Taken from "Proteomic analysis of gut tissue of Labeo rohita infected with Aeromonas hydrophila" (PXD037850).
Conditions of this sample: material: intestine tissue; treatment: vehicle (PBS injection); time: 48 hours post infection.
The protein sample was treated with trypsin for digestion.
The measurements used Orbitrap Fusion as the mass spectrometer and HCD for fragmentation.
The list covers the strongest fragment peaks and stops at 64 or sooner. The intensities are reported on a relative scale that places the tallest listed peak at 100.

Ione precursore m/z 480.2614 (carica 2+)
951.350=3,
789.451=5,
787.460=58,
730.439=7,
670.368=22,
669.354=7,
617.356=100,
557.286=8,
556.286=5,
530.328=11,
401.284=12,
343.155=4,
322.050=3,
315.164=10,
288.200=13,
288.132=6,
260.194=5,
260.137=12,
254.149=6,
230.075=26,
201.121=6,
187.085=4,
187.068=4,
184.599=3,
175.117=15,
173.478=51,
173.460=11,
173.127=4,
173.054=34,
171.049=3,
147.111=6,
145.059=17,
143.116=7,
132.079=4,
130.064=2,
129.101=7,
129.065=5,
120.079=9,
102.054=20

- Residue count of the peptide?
  A total of 8 residues.

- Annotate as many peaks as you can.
  y5 at 617.36 | y7 at 787.46 | b1 at 173.05 | b2 at 230.08 | E immonium at 102.05 | a1 at 145.06 | y1 at 175.12 | y2 at 288.20 | y3 at 401.28 | y4 at 530.33 | a3 at 315.16 | y6 at 730.44 | internal IS at 201.12 | internal IS-CO at 173.13 | b3 at 343.16

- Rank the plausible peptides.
  [Carbamyl]-EGISELLR
Confidence: very likely

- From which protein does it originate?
  Tryptophan 2,3-dioxygenase (TDO2, A0A498NRY6), residues 407 to 414.